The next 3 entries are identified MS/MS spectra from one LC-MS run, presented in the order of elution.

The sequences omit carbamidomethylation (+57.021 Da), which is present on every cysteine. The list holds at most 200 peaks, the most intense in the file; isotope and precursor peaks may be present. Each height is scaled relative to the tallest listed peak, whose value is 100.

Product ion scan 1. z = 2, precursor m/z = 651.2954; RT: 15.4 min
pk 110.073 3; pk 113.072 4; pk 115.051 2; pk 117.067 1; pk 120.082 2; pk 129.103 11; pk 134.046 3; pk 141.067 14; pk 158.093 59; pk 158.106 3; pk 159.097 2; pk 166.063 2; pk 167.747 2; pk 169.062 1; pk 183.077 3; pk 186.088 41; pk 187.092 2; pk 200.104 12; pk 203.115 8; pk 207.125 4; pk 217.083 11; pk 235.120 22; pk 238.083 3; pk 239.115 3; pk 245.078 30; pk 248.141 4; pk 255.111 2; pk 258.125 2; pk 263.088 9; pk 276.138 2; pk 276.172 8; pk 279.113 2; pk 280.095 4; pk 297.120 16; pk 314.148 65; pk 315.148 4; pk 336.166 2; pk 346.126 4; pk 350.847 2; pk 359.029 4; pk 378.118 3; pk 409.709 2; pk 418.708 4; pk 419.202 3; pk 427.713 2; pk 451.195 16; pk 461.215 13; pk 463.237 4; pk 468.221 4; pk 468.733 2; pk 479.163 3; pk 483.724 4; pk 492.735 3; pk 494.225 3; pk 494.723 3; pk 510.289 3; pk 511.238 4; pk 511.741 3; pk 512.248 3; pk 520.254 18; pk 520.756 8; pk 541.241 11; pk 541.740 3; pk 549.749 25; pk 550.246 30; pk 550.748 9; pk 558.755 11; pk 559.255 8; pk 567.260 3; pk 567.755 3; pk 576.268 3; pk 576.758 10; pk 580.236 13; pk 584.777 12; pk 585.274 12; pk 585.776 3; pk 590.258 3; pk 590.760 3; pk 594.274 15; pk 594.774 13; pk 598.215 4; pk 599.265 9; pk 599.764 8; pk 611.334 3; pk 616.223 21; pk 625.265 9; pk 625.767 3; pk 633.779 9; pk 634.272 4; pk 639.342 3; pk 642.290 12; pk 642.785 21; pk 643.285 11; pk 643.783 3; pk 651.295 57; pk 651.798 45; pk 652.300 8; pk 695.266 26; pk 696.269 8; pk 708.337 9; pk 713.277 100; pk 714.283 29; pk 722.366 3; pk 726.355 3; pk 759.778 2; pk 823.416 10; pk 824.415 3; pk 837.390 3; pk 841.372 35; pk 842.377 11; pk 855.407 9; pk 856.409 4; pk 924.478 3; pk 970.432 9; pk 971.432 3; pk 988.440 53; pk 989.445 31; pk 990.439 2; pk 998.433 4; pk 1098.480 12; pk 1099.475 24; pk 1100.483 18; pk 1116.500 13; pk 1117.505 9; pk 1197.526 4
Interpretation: NAQFKPHTDED - 99%
Stretches of unproven order: none
Labelled peaks:
  110.07 imm H
  120.08 imm F
  134.05 y1
  158.09 a2
  159.10 a2 M+1
  169.06 b2-NH3
  186.09 b2
  187.09 b2 M+1
  200.10 int. AQ
  207.13 int. PH-CO
  217.08 int. TD
  235.12 int. PH
  239.12 int. HT
  245.08 y2-H2O
  263.09 y2
  276.17 int. FK
  297.12 b3-NH3
  314.15 b3
  315.15 b3 M+1
  336.17 int. PHT
  346.13 int. TDE
  378.12 y3
  451.20 int. PHTD
  461.22 b4
  479.16 y4
  494.72 y8²⁺
  520.25 b9²⁺
  520.76 b9²⁺ M+1
  549.75 y9-H2O²⁺
  550.25 y9-NH3²⁺
  550.75 y9-NH3²⁺ M+1
  558.76 y9²⁺
  559.26 y9²⁺ M+1
  576.27 b10-NH3²⁺
  580.24 int. PHTDE
  584.78 b10²⁺
  585.27 y10-H2O²⁺
  585.78 y10-H2O²⁺ M+1
  594.27 y10²⁺
  594.77 y10²⁺ M+1
  598.22 y5-H2O
  616.22 y5
  642.29 p-H2O²⁺
  642.79 p-NH3²⁺
  643.29 p-NH3²⁺ M+1
  643.78 p-NH3²⁺ M+2
  651.30 p²⁺
  651.80 p²⁺ M+1
  652.30 p²⁺ M+2
  695.27 y6-H2O
  696.27 y6-H2O M+1
  713.28 y6
  714.28 y6 M+1
  823.42 b7
  824.42 b7 M+1
  841.37 y7
  842.38 y7 M+1
  924.48 b8
  970.43 y8-H2O
  971.43 y8-H2O M+1
  988.44 y8
  989.45 y8 M+1
  1098.48 y9-H2O
  1099.48 y9-NH3
  1100.48 y9-NH3 M+1
  1116.50 y9
  1117.51 y9 M+1

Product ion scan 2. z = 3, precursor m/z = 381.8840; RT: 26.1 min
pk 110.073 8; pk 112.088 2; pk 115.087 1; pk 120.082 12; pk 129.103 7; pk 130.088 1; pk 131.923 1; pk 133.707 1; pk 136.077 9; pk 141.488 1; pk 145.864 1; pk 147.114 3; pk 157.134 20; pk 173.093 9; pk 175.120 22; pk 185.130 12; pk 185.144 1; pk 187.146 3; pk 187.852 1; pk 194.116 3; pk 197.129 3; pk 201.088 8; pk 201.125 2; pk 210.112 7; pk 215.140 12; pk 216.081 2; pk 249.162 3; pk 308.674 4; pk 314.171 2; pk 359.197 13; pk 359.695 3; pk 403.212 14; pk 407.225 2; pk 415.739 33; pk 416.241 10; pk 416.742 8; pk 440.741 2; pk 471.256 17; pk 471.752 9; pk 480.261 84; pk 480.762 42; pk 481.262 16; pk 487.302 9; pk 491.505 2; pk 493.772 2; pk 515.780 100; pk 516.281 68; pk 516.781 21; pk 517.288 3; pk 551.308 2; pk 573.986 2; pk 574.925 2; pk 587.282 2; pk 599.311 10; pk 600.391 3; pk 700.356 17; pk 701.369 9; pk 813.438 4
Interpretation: LAELTGRPMR - 90%
Stretches of unproven order: G6-R7, P8-M9
Labelled peaks:
  112.09 imm R-NH3
  157.13 a2
  173.09 int. AE-CO
  175.12 y1
  185.13 b2
  187.15 int. LT-CO
  197.13 int. LT-H2O
  201.09 int. AE
  215.14 int. LT
  308.67 y5²⁺
  314.17 b3
  359.20 y6²⁺
  359.70 y6²⁺ M+1
  403.21 y3
  407.23 y7-NH3²⁺
  415.74 y7²⁺
  416.24 y7²⁺ M+1
  416.74 y7²⁺ M+2
  471.26 y8-H2O²⁺
  471.75 y8-NH3²⁺
  480.26 y8²⁺
  480.76 y8²⁺ M+1
  481.26 y8²⁺ M+2
  515.78 y9²⁺
  516.28 y9²⁺ M+1
  516.78 y9²⁺ M+2
  599.31 y5-NH3
  700.36 y6-NH3
  813.44 y7-NH3

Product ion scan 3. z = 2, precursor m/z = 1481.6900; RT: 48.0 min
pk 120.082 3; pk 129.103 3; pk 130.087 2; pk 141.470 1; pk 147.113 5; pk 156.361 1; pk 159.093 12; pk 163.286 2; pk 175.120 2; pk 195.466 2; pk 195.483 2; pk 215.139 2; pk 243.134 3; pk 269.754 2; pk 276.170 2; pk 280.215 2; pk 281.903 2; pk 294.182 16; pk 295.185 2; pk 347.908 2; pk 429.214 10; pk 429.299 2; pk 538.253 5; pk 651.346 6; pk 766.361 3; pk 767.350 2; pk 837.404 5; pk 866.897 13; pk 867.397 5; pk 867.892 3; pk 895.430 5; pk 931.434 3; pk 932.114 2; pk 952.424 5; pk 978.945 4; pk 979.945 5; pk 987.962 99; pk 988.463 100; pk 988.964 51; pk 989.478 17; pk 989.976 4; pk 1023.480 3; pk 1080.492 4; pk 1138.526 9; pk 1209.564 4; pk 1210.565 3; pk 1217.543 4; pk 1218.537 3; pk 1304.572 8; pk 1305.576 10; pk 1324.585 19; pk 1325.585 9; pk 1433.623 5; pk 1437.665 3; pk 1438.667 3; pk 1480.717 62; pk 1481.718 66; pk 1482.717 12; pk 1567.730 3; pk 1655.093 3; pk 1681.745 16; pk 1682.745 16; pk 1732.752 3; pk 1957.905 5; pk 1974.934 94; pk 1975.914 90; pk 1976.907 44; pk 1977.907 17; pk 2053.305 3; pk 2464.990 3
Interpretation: (+43.01)-MEKAVEEKIEWLESHQDADIEDFK - 90%
Stretches of unproven order: M1-K8, W11-L12, E21-D22
Labelled peaks:
  120.08 imm F
  129.10 y1-H2O
  130.09 y1-NH3
  147.11 y1
  159.09 imm W
  215.14 int. IE-CO
  243.13 int. IE
  276.17 y2-H2O
  294.18 y2
  295.19 y2 M+1
  429.21 int. IEW
  538.25 y4
  651.35 y5
  766.36 y6
  837.40 y7
  866.90 y14²⁺
  867.40 y14²⁺ M+1
  867.89 y14²⁺ M+2
  931.43 y15²⁺
  952.42 y8
  978.95 y16-H2O²⁺
  987.96 y16²⁺
  988.46 y16²⁺ M+1
  988.96 y16²⁺ M+2
  1080.49 y9
  1217.54 y10
  1218.54 y10 M+1
  1304.57 y11
  1305.58 y11 M+1
  1433.62 y12
  1732.75 y14
  1957.91 y16-NH3
  1974.93 y16

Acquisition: The sample comes from Homo sapiens. The fragments were produced by HCD.